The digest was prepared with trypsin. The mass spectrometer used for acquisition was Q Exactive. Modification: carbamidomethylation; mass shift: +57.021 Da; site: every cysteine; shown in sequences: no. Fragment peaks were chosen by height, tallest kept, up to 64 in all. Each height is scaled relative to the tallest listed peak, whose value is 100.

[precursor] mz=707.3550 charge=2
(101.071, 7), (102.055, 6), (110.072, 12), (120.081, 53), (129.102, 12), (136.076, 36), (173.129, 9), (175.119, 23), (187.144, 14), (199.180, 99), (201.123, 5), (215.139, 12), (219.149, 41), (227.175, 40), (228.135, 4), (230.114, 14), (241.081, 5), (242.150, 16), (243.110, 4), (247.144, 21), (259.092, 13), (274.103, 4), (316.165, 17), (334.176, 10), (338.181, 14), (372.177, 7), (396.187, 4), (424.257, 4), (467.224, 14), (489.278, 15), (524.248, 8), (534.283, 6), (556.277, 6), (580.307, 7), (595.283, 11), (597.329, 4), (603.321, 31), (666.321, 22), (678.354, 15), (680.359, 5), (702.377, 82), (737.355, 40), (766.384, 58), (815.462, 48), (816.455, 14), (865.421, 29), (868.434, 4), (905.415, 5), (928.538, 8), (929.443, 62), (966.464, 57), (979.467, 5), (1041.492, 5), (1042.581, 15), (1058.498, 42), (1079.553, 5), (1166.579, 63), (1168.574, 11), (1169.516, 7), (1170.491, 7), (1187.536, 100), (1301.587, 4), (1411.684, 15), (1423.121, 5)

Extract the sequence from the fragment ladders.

Precursor m/z = 707.3550, charge = 2+, neutral mass = 1412.695 Da.

y ladder (C-terminus first), start = water + proton (19.018):
y1 175.119: +156.101 = R
y? 489.278: +314.159 = a gap that could be K + W
y? 603.321: +114.043 = N
y? 766.384: +163.063 = Y
y? 929.443: +163.059 = Y
y? 1058.498: +129.055 = E
y? 1187.536: +129.038 = E
From the last y ion up to MH+: 226.17 = perhaps L/I + L/I

Combined: (226.17 Da)EEYYN(314.159 Da)R. These steps give only the mass of each gap.

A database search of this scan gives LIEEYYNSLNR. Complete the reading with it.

The gap of 226.17 is LI, calculated 226.168.
The gap of 314.159 is SLN, calculated 314.159.
Total: 1412.694 Da calculated, 1412.695 Da from the precursor.

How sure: 99%
Peak assignments: y1 175.119, y4 489.278, y5 603.321, y6 766.384, y7 929.443, y8 1058.498, y9 1187.536, b2 227.175, y9-H2O 1169.516, a2 199.180, int. IEE 372.177, E immonium 102.055, Y immonium 136.076